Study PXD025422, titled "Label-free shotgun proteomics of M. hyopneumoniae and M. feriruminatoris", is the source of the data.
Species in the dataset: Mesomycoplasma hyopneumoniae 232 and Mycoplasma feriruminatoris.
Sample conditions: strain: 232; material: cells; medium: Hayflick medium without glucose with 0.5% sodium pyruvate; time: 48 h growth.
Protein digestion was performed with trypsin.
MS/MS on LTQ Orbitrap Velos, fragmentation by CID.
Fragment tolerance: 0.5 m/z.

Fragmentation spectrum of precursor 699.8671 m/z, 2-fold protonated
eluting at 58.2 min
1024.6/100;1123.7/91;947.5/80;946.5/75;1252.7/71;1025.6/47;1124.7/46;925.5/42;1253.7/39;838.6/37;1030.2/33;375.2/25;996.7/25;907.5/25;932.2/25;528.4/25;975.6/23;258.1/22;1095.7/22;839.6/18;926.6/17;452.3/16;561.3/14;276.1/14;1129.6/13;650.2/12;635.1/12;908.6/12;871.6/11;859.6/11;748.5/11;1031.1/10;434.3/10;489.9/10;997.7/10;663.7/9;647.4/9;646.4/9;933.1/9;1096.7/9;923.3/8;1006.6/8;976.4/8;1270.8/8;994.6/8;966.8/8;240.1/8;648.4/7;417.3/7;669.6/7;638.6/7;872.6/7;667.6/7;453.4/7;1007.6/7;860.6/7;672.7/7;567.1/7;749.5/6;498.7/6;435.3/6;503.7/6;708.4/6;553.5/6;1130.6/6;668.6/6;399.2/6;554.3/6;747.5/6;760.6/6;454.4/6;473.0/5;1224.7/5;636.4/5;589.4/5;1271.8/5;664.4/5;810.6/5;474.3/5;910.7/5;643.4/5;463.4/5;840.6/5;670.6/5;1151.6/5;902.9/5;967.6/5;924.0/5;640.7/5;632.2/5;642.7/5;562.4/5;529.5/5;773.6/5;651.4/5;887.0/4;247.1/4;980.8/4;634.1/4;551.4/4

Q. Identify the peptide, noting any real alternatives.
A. IREEYFSVVEK
Match confidence: secure, 99%

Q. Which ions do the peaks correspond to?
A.
276.1  y2
375.2  y3
399.2  b3
528.4  b4
529.5  b4 13C
561.3  y5
562.4  y5 13C
643.4  y10^2+
708.4  y6
838.6  b6
839.6  b6 13C
871.6  y7
872.6  y7 13C
907.5  b7-H2O
908.6  b7-H2O 13C
925.5  b7
926.6  b7 13C
1006.6  b8-H2O
1024.6  b8
1025.6  b8 13C
1095.7  a9
1123.7  b9
1124.7  b9 13C
1129.6  y9
1130.6  y9 13C
1224.7  a10
1252.7  b10
1253.7  b10 13C

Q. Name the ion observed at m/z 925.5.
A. The identity of the m/z 925.5 peak is b7: the first 7 residues (IREEYFS), charge 1+.

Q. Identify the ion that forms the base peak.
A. m/z 1024.6, ion b8, the first 8 residues (IREEYFSV), charge 1+.

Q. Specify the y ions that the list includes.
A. y2, y3, y5, y6, y7, y9 and y10.